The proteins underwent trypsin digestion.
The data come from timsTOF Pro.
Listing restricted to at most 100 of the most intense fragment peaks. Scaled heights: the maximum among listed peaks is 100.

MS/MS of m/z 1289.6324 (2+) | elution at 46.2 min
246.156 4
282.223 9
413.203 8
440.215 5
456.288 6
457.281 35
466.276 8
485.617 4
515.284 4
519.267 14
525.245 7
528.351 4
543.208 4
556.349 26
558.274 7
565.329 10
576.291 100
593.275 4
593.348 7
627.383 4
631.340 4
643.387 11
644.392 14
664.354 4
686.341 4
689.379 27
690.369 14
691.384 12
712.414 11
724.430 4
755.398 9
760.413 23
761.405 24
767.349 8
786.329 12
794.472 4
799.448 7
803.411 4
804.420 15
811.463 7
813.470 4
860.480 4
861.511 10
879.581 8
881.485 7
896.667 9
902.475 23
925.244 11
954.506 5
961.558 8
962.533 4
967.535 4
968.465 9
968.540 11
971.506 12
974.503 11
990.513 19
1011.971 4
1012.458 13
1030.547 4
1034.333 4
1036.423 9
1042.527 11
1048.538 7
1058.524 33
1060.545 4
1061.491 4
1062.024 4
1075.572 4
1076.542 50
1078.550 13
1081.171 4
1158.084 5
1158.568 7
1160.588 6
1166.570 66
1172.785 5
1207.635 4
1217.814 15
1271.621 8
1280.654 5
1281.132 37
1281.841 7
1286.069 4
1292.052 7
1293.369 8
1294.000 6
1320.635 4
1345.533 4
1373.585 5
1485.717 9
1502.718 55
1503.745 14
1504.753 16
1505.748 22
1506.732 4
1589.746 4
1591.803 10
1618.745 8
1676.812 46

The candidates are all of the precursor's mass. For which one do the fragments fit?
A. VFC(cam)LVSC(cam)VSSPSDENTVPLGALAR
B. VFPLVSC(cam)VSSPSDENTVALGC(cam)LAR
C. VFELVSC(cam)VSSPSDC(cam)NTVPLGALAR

VFPLVSC(cam)VSSPSDENTVALGC(cam)LAR, listed as B. Totals of matched b and y ions: 2 for A, 19 for B and 2 for C.

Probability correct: 99%
Annotation: 246.156: y2+; 457.281: b4+; 519.267: y4+; 528.351: a5+; 543.208: internal PSDEN; 556.349: b5+; 576.291: y5+; 643.387: b6+; 689.379: y6+; 760.413: y7+; 803.411: b7+; 902.475: b8+; 968.465: y18++; 971.506: b9-H2O+; 1011.971: y19++; 1058.524: b10-H2O+; 1061.491: y20++; 1076.542: b10+; 1166.570: y22++; 1280.654: precursor-H2O++; 1281.132: precursor-NH3++; 1485.717: y14-NH3+; 1502.718: y14+; 1589.746: y15+; 1618.745: b15+; 1676.812: y16+